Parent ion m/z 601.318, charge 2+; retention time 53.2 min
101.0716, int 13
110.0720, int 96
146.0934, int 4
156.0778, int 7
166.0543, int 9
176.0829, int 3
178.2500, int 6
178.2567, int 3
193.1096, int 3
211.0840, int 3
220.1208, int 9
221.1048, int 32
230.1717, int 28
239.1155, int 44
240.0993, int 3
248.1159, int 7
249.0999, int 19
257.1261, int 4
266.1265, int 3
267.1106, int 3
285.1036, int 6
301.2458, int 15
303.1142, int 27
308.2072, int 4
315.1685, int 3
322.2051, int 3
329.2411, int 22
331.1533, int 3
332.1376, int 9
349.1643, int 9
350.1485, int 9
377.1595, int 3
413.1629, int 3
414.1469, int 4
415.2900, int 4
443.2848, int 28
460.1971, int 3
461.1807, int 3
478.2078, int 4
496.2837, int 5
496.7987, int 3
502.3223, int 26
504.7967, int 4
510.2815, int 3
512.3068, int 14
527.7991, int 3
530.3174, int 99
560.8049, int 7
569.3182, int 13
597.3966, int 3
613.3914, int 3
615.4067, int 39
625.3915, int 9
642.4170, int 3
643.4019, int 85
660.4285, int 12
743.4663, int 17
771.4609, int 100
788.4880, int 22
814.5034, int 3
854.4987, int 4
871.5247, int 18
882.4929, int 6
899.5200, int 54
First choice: [TMT6plex]-VNSIQQHM[Oxidation] - 0.75 / [TMT6plex]-VNSIQQH[Oxidation]M - 0.25
From protein: Peptidoglycan-binding LysM (Dhaf_2273, B8FSU3)
What each peak is, assuming the first:
- 101.0716: imm. Q
- 110.0720: imm. H
- 166.0543: y1
- 230.1717: intact tag
- 239.1155: y2-64
- 257.1261: internal QQ
- 266.1265: internal QH
- 285.1036: y2-18
- 301.2458: a1
- 303.1142: y2
- 315.1685: internal NSI
- 329.2411: b1
- 413.1629: y3-18
- 414.1469: y3-17
- 415.2900: a2
- 443.2848: b2
- 502.3223: a3
- 510.2815: b7-17^2
- 512.3068: b3-18
- 530.3174: b3
- 569.3182: parent-64^2
- 615.4067: a4
- 625.3915: b4-18
- 643.4019: b4
- 743.4663: a5
- 771.4609: b5
- 871.5247: a6
- 882.4929: b6-17
- 899.5200: b6

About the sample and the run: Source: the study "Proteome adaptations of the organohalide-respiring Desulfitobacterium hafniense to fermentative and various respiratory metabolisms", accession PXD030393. This sample is of Desulfitobacterium hafniense DCB-2 origin. Experimental condition: strain: DCB-2; material: cells; extract: OFF-Gel peptide fraction; fraction: 10. Protease for the digest: trypsin. Fragmentation: HCD; instrument: Orbitrap Fusion Lumos.